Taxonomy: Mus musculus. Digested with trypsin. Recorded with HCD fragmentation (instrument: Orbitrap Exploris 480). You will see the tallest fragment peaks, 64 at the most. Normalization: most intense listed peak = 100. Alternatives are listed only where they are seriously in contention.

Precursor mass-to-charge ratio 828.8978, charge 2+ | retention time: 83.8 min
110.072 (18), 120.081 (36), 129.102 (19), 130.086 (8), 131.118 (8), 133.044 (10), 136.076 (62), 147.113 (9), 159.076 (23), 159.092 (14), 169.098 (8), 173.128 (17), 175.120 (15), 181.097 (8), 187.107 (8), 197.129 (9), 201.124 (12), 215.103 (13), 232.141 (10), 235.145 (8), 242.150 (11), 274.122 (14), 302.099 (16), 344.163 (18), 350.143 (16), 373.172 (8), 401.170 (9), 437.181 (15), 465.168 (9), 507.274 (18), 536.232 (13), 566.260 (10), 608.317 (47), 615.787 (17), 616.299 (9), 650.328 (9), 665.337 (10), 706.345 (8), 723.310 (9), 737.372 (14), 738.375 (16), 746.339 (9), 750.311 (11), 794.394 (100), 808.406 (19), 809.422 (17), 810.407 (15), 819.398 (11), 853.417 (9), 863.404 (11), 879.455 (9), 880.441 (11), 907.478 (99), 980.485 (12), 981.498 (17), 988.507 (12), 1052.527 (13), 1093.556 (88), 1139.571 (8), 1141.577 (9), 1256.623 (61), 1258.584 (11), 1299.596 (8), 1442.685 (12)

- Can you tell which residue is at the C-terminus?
  Arginine (R)

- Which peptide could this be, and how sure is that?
  VDN[+0.9840]AYWLWTFQGR
Confidence in the match: 98%
Also possible: none

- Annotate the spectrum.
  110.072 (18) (n/a), 120.081 (36) (immonium F), 129.102 (19) (n/a), 130.086 (8) (n/a), 131.118 (8) (n/a), 133.044 (10) (n/a), 136.076 (62) (immonium Y), 147.113 (9) (n/a), 159.076 (23) (n/a), 159.092 (14) (immonium W), 169.098 (8) (n/a), 173.128 (17) (n/a), 175.120 (15) (y(1)), 181.097 (8) (n/a), 187.107 (8) (a(2)), 197.129 (9) (n/a), 201.124 (12) (n/a), 215.103 (13) (b(2)), 232.141 (10) (y(2)), 235.145 (8) (n/a), 242.150 (11) (n/a), 274.122 (14) (n/a), 302.099 (16) (DN[+0.9840]A internal), 344.163 (18) (n/a), 350.143 (16) (n/a), 373.172 (8) (a(4)), 401.170 (9) (b(4)), 437.181 (15) (n/a), 465.168 (9) (n/a), 507.274 (18) (y(4)), 536.232 (13) (n/a), 566.260 (10) (n/a), 608.317 (47) (y(5)), 615.787 (17) (n/a), 616.299 (9) (n/a), 650.328 (9) (n/a), 665.337 (10) (n/a), 706.345 (8) (n/a), 723.310 (9) (n/a), 737.372 (14) (n/a), 738.375 (16) (n/a), 746.339 (9) (n/a), 750.311 (11) (b(6)), 794.394 (100) (y(6)), 808.406 (19) (n/a), 809.422 (17) (n/a), 810.407 (15) (n/a), 819.398 (11) (n/a), 853.417 (9) (n/a), 863.404 (11) (b(7)), 879.455 (9) (n/a), 880.441 (11) (n/a), 907.478 (99) (y(7)), 980.485 (12) (n/a), 981.498 (17) (n/a), 988.507 (12) (n/a), 1052.527 (13) (n/a), 1093.556 (88) (y(8)), 1139.571 (8) (n/a), 1141.577 (9) (n/a), 1256.623 (61) (y(9)), 1258.584 (11) (n/a), 1299.596 (8) (n/a), 1442.685 (12) (y(11))

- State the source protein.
  Eukaryotic translation initiation factor 3 subunit B (Eif3b, Q8JZQ9), residues 666 to 678.

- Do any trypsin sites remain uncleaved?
  None.

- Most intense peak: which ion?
  The ion at m/z 794.394 is y(6), corresponding to the last 6 residues (WTFQGR), charge 1+.